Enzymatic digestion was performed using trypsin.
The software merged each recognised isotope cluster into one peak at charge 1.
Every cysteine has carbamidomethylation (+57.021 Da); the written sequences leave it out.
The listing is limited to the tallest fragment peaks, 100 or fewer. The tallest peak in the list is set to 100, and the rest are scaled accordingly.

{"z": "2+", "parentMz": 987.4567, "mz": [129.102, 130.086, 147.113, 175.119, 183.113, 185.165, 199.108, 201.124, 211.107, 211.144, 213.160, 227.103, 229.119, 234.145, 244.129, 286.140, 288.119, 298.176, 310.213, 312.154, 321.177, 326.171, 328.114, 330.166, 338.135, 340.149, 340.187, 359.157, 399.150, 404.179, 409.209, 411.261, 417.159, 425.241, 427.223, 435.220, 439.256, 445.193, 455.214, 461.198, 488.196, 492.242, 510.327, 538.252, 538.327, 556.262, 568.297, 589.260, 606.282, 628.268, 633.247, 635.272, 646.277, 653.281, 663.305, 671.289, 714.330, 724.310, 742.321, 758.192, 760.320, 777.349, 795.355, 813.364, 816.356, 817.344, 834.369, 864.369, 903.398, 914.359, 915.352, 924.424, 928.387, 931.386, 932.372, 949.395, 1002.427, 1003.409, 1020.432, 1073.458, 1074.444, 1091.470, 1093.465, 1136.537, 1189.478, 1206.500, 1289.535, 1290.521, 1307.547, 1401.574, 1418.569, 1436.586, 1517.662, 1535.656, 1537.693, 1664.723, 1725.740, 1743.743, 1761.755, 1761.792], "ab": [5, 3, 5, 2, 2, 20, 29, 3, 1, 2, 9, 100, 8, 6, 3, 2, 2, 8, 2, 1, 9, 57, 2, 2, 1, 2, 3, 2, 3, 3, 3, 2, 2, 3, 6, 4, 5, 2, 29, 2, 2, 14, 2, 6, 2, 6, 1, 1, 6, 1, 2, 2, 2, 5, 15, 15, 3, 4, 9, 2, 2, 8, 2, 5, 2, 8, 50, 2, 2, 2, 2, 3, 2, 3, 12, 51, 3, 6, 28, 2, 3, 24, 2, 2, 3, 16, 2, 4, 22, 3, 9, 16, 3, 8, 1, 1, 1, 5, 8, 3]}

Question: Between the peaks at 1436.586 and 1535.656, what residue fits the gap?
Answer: Here the gap is 99.070, a match for valine (V) with its residue mass of 99.068.

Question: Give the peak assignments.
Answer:
m/z 147.113: y1 +K
m/z 234.145: y2 +S
m/z 321.177: y3 +S
m/z 435.220: y4 +N
m/z 492.242: y5 +G
m/z 606.282: y6 +N
m/z 663.305: y7 +G
m/z 777.349: y8 +N
m/z 834.369: y9 +G
m/z 949.395: y10 +N(deam)
m/z 1020.432: y11 +A
m/z 1091.470: y12 +A
m/z 1206.500: y13 +D
m/z 1307.547: y14 +T
m/z 1436.586: y15 +E
m/z 1535.656: y16 +V
m/z 1761.755: y18 +PE
m/z 213.160: b2 +VL
m/z 310.213: b3 +P
m/z 439.256: b4 +E
m/z 538.327: b5 +V
m/z 129.102: y1-H2O
m/z 130.086: y1-NH3
m/z 589.260: y6-NH3
m/z 646.277: y7-NH3
m/z 760.320: y8-NH3
m/z 816.356: y9-H2O
m/z 817.344: y9-NH3
m/z 931.386: y10-H2O
m/z 932.372: y10-NH3
m/z 1002.427: y11-H2O
m/z 1003.409: y11-NH3
m/z 1073.458: y12-H2O
m/z 1074.444: y12-NH3
m/z 1189.478: y13-NH3
m/z 1289.535: y14-H2O
m/z 1290.521: y14-NH3
m/z 1418.569: y15-H2O
m/z 1743.743: y18-H2O
m/z 185.165: a2
m/z 411.261: a4
m/z 510.327: a5
m/z 199.108: int. PE-CO
m/z 201.124: int. EV-CO
m/z 211.107: int. EV-H2O
m/z 211.144: int. LP
m/z 227.103: int. PE
m/z 229.119: int. EV
m/z 288.119: int. TDA
m/z 312.154: int. VET-H2O
m/z 326.171: int. PEV
m/z 330.166: int. VET
m/z 340.187: int. LPE
m/z 359.157: int. TDAA
m/z 417.159: int. ETDA
m/z 445.193: int. VETD
m/z 455.214: int. PEVE
m/z 556.262: int. PEVET
m/z 671.289: int. PEVETD

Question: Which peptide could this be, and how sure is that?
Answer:
1) VLPEVETDAAN(deam)GNGNGNSSK, probability 99%

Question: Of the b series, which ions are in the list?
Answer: b2, b3, b4 and b5.

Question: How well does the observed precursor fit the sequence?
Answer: With a calculated m/z of 987.4560, the error comes to +0.7 ppm.